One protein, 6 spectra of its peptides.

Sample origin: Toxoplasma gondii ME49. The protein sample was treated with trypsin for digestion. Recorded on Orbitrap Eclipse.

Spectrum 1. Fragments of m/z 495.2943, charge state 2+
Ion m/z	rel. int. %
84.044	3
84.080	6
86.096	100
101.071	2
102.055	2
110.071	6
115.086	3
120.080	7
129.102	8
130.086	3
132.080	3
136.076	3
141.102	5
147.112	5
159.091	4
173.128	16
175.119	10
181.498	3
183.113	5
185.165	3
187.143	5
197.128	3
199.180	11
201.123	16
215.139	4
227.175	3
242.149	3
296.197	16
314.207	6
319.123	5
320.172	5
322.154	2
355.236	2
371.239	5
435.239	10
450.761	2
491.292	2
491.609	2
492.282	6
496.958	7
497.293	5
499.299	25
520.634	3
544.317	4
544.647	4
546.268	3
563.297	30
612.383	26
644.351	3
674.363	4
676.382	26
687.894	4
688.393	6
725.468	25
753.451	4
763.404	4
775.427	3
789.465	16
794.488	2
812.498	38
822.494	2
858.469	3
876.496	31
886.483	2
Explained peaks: 175.119: y1; 322.154: y2; 435.239: y3; 563.297: y4; 676.382: y5; 789.465: y6; 876.496: y7; 201.123: b2; 314.207: b3; 371.239: y3-CH4SO; 499.299: y4-CH4SO; 546.268: y4-NH3; 612.383: y5-CH4SO; 725.468: y6-CH4SO; 812.498: y7-CH4SO; 183.113: b2-H2O; 296.197: b3-H2O; 173.128: a2; 199.180: internal LI-CO; 227.175: internal LI; 242.149: internal IQ; 355.236: internal LIQ; 84.044: imm(Q-NH3); 86.096: imm(L/I); 101.071: imm(Q)
Proposed sequence: ISLIQIM[Oxidation]R
P(correct): 99%

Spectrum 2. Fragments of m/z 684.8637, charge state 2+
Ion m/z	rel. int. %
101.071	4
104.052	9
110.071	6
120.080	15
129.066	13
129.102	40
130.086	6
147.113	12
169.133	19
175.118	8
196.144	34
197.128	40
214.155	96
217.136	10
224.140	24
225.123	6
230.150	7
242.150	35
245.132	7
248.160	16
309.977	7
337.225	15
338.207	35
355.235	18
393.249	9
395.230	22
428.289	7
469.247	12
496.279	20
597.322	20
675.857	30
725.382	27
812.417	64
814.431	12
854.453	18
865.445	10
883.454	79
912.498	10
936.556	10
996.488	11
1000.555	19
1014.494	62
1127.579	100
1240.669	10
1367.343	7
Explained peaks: 147.113: y1; 248.160: y2; 395.230: y3; 496.279: y4; 597.322: y5; 725.382: y7; 812.417: y8; 883.454: y9; 1014.494: y10; 1127.579: y11; 1240.669: y12; 242.150: b2; 355.235: b3; 129.102: y1-H2O; 130.086: y1-NH3; 230.150: y2-H2O; 865.445: y9-H2O; 996.488: y10-H2O; 224.140: b2-H2O; 225.123: b2-NH3; 337.225: b3-H2O; 338.207: b3-NH3; 469.247: b4-NH3; 101.071: a1; 214.155: a2; 675.857: precursor-H2O++; 129.066: internal GA; 217.136: internal LM-CO; 245.132: internal LM; 104.052: imm(M); 120.080: imm(F)
Proposed sequence: QILMASGATTFTK
P(correct): 99%

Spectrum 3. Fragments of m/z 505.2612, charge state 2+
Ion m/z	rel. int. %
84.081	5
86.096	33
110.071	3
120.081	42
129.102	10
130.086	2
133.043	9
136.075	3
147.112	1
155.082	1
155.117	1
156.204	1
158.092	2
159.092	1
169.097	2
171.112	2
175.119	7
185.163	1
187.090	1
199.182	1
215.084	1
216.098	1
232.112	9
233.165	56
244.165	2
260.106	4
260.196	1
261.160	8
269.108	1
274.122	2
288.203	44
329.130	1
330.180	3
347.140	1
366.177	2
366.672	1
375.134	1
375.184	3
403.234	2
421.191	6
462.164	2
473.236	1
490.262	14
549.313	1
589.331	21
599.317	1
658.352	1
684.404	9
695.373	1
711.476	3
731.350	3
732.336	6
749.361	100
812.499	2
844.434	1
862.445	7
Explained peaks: 175.119: y1; 288.203: y2; 403.234: y3; 490.262: y4; 589.331: y5; 749.361: y6; 375.184: y6++; 862.445: y7; 261.160: b2; 421.191: b3; 158.092: y1-NH3; 473.236: y4-NH3; 731.350: y6-H2O; 732.336: y6-NH3; 366.177: y6-H2O++; 366.672: y6-NH3++; 844.434: y7-H2O; 233.165: a2; 232.112: internal C[Carbamidomethyl]V-CO; 260.106: internal C[Carbamidomethyl]V; 274.122: internal IC[Carbamidomethyl]; 329.130: internal C[Carbamidomethyl]VS-H2O; 347.140: internal C[Carbamidomethyl]VS; 462.164: internal C[Carbamidomethyl]VSD; 86.096: imm(L/I); 120.081: imm(F); 133.043: imm(C(cam))
Proposed sequence: FIC[Carbamidomethyl]VSDLR
P(correct): 99%

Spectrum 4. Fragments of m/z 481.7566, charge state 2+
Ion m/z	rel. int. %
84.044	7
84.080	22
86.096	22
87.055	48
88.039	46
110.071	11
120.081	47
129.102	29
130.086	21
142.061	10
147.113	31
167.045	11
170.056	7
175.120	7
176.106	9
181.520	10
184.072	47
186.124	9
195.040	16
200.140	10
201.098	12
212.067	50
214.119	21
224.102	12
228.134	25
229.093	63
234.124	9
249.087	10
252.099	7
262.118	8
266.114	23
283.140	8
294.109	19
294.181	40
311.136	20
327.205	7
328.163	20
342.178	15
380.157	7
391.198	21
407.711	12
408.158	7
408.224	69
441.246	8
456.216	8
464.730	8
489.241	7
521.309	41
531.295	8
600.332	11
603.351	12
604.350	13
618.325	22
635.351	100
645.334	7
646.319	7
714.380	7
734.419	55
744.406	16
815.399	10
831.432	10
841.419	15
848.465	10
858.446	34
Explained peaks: 147.113: y1; 294.181: y2; 408.224: y3; 521.309: y4; 635.351: y5; 734.419: y6; 848.465: y7; 229.093: b2; 328.163: b3; 129.102: y1-H2O; 130.086: y1-NH3; 391.198: y3-NH3; 618.325: y5-NH3; 831.432: y7-NH3; 212.067: b2-NH3; 311.136: b3-NH3; 87.055: a1; 201.098: a2; 186.124: internal NV-CO; 200.140: internal NI-CO; 214.119: internal NV; 228.134: internal NI; 234.124: internal NF-CO; 262.118: internal NF; 327.205: internal VNI; 342.178: internal NIN; 441.246: internal NVNI; 84.080: imm(K-NH3); 86.096: imm(L/I); 120.081: imm(F)
Proposed sequence: NNVNINFK
P(correct): 99%

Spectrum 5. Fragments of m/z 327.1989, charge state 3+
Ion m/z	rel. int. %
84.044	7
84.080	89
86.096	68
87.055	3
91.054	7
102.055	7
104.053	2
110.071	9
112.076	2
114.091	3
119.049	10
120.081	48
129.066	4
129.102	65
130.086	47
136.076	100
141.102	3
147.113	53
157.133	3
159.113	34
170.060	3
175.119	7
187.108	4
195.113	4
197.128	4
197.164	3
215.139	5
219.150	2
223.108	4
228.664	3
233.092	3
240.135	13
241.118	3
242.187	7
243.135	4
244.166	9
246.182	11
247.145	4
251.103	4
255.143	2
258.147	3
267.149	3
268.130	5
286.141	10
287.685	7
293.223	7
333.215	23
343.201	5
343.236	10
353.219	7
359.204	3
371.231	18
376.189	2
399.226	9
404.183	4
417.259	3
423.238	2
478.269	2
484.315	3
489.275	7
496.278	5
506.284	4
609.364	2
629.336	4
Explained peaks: 147.113: y1; 246.182: y2; 333.215: y3; 496.278: y4; 609.364: y5; 242.187: b2; 371.231: b3; 484.315: b4; 129.102: y1-H2O; 130.086: y1-NH3; 478.269: y4-H2O; 353.219: b3-H2O; 343.236: a3; 159.113: internal SV-CO; 187.108: internal SV; 215.139: internal EL-CO; 223.108: internal YS-CO; 233.092: internal YS-H2O; 240.135: internal KE-H2O; 243.135: internal EL; 251.103: internal YS; 258.147: internal KE; 84.044: imm(E-H2O); 84.080: imm(K-NH3); 86.096: imm(L/I); 102.055: imm(E); 136.076: imm(Y)
Proposed sequence: LKELYSVK
P(correct): 99%

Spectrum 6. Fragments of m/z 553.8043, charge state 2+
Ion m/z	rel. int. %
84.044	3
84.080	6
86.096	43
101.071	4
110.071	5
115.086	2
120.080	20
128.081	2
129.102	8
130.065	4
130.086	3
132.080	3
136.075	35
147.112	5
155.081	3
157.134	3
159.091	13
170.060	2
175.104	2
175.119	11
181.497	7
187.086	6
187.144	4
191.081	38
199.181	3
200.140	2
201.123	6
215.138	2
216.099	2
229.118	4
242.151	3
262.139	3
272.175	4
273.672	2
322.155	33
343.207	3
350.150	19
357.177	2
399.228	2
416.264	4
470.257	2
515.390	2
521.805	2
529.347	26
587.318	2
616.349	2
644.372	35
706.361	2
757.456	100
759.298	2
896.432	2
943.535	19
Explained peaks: 175.119: y1; 416.264: y3; 529.347: y4; 644.372: y5; 757.456: y6; 943.535: y7; 350.150: b2; 322.155: a2; 201.123: internal LD-CO; 229.118: internal LD; 242.151: internal IQ; 357.177: internal DIQ; 470.257: internal LDIQ; 84.044: imm(Q-NH3); 86.096: imm(L/I); 101.071: imm(Q); 136.075: imm(Y); 159.091: imm(W)
Proposed sequence: YWLDIQLR
P(correct): 99%

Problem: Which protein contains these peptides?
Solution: Pre-mRNA processing splicing factor PRP8 (PRP8, A0A125YYU2).